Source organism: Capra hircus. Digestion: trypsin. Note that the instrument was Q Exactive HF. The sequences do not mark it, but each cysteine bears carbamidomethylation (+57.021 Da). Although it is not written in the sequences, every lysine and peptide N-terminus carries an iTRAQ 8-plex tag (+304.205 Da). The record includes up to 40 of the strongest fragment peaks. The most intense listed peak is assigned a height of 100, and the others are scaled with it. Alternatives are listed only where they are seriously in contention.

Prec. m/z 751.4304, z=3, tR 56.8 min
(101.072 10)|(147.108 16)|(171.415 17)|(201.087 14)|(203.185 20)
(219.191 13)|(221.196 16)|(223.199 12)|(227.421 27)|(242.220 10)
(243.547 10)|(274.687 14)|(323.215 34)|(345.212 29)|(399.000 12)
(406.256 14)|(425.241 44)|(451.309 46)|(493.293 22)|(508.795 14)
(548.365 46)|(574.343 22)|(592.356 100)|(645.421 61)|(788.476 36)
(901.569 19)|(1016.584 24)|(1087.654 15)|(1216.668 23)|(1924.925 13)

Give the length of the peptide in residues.
Peptide length = 15 residues.

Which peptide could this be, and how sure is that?
TSVPVLDAELFMPPK
Certainty: 0.99

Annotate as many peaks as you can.
201.087 int AE; 274.687 y2++; 323.215 y3++; 406.256 b1; 451.309 y1; 493.293 b2; 548.365 y2; 574.343 b3-H2O; 592.356 b3; 645.421 y3; 788.476 b5; 901.569 b6; 1016.584 b7; 1216.668 b9

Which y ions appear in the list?
y1, y2 and y3.